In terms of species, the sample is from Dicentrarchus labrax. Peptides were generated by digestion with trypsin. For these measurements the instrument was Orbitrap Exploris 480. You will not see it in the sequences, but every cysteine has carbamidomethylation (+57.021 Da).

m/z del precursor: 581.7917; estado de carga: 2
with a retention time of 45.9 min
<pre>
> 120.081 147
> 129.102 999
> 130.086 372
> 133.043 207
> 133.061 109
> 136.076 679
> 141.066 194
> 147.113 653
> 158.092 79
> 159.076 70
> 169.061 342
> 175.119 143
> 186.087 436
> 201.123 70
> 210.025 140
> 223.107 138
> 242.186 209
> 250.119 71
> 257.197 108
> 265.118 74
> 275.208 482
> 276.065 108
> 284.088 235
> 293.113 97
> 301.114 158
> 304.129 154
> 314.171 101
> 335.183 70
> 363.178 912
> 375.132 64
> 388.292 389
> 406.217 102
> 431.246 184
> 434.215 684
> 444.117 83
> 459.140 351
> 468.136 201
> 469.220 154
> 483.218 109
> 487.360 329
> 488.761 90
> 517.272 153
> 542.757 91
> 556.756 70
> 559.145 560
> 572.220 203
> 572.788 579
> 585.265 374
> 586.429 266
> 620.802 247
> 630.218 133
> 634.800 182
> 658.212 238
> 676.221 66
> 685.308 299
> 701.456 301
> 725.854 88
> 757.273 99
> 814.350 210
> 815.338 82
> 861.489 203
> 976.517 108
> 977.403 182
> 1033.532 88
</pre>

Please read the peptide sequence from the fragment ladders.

The precursor's neutral mass is 1161.569 Da, given m/z 581.7917 and charge 2+.

y ladder, read from the C-terminal end, beginning with water plus a proton (19.018):
y1 147.113: +128.095 = K
y2 275.208: +128.095 = K
y3 388.292: +113.084 = L/I
y4 487.360: +99.068 = V
y5 586.429: +99.069 = V
y6 701.456: +115.027 = D
y7 861.489: +160.033 = C(+57.02)
y8 976.517: +115.028 = D
y9 1033.532: +57.015 = G
Final y -> MH+: 129.04 = E

Calculated mass 1161.570 Da; matched peptide EGDCDVVLKK. The mass differences alone cannot distinguish L from I.

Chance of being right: 99%
Matched peaks: 129.10 = y1-H2O | 130.09 = y1-NH3 | 133.04 = immonium C(cam) | 147.11 = y1 | 159.08 = a2 | 169.06 = b2-H2O | 257.20 = y2-H2O | 275.21 = y2 | 284.09 = b3-H2O | 314.17 = DVV internal | 375.13 = CDV internal | 388.29 = y3 | 431.25 = y7++ | 444.12 = b4-H2O | 487.36 = y4 | 488.76 = y8++ | 517.27 = y9++ | 559.15 = b5-H2O | 572.79 = p-H2O++ | 586.43 = y5 | 658.21 = b6-H2O | 676.22 = b6 | 701.46 = y6 | 861.49 = y7 | 976.52 = y8 | 1033.53 = y9